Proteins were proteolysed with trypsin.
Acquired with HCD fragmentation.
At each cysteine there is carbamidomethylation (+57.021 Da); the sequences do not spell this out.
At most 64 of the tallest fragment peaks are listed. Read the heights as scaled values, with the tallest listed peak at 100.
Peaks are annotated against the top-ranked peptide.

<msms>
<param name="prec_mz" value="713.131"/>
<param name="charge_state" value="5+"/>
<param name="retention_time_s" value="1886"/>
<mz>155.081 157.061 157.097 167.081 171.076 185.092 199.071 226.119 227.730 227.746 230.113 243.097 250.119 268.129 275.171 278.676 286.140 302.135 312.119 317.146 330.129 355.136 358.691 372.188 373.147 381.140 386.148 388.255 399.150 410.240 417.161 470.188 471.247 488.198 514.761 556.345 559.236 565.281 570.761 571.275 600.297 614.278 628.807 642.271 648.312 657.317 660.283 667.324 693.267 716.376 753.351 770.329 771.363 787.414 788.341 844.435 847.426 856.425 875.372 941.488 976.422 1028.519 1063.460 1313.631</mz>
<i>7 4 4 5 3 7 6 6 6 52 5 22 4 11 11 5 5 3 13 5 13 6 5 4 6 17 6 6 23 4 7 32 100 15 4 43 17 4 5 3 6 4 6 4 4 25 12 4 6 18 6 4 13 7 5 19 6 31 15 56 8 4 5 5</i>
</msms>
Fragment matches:
- y3 +GAK, 275.171
- y4 +L, 388.255
- y6 +PA, 556.345
- y6++, 278.676
- y7 +C, 716.376
- y7++, 358.691
- y8 +A, 787.414
- y9 +G, 844.435
- y10 +P, 941.488
- y10++, 471.247
- y11 +S, 1028.519
- y11++, 514.761
- y14++ +GGG, 600.297
- y15++ +G, 628.807
- y16 +G, 1313.631
- y16++, 657.317
- y20++, 856.425
- b2 +(ac)-AE, 243.097
- b3 +S, 330.129
- b4 +S, 417.161
- b5 +A, 488.198
- b6 +A, 559.236
- b7 +T, 660.283
- b8 +Q, 788.341
- b9 +S, 875.372
- y16-H2O++, 648.312
- y20-H2O++, 847.426
- b3-H2O, 312.119
- b4-H2O, 399.150
- b5-H2O, 470.188
- b7-H2O, 642.271
- b8-H2O, 770.329
- a3, 302.135
- internal PG, 155.081
- internal SP-CO, 157.097
- internal SP-H2O, 167.081
- internal SP, 185.092
- internal PGA, 226.119
- internal TQ, 230.113
- internal PST-H2O, 268.129
- internal PST, 286.140
- internal TQS, 317.146
- internal AATQ, 372.188
- internal PGAC, 386.148
- internal PALGA, 410.240
Sequence: (ac)-AESSAATQSPSVSSSSSGAEPSTLGGGGGSPGACPALGAK - secure, 99%
Modifications: acetylation on the N-terminus
Matched intensity: 79%
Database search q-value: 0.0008
Order taken from the database: A1-E2, P10-E20, P21-L24, P35-A36, G38-K40